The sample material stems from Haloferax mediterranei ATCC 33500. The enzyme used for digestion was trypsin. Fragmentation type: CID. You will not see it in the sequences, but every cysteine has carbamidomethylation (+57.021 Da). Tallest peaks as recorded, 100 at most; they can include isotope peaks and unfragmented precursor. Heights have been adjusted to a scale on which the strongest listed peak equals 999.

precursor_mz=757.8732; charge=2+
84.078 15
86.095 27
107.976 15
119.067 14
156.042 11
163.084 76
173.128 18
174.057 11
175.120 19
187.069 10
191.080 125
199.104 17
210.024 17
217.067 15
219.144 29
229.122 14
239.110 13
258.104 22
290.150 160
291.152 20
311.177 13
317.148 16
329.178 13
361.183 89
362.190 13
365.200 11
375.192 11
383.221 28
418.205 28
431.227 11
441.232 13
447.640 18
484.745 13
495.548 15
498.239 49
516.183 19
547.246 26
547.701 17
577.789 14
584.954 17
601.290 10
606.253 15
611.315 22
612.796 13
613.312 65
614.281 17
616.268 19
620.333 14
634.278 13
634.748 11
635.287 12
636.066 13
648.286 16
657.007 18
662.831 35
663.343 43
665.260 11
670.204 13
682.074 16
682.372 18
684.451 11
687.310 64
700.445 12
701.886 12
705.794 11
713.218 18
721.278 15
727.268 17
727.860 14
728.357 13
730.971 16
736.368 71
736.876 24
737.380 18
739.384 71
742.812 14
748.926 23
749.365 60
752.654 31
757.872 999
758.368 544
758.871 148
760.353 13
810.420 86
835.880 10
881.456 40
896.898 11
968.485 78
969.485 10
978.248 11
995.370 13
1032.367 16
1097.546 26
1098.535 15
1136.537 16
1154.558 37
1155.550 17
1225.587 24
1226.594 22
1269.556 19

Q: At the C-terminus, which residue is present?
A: That is arginine (R).

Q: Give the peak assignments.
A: 86.095 is imm(L/I) | 163.084 is a1 | 175.120 is y1 | 187.069 is internal-GE | 191.080 is b1 | 290.150 is b2 | 291.152 is b2 M+1 | 361.183 is b3 | 362.190 is b3 M+1 | 383.221 is y3 | 418.205 is b4 | 441.232 is y9^2+ | 484.745 is y10^2+ | 498.239 is y4 | 547.246 is b5 | 577.789 is y12^2+ | 611.315 is y5 | 613.312 is y13^2+ | 616.268 is b6-H2O | 634.278 is b6 | 662.831 is y14^2+ | 682.372 is y6 | 687.310 is b7-H2O | 739.384 is y7 | 749.365 is p-NH3^2+ | 757.872 is p^2+ | 758.368 is p^2+ M+1 | 758.871 is p^2+ M+2 | 810.420 is y8 | 881.456 is y9 | 968.485 is y10 | 969.485 is y10 M+1 | 1097.546 is y11 | 1136.537 is y12-H2O | 1154.558 is y12 | 1225.587 is y13 | 1226.594 is y13 M+1

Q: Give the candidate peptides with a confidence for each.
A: [Carbamyl]-FVAGESAAGALDHAR (very likely)

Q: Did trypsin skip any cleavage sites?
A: Zero missed sites.

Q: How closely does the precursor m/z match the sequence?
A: The calculated m/z equals 757.8710; accordingly, the error equals +3.0 ppm.

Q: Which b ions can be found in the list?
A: b1, b2, b3, b4, b5 and b6.

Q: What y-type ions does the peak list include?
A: y1, y3, y4, y5, y6, y7, y8, y9, y10, y11, y12, y13 and y14.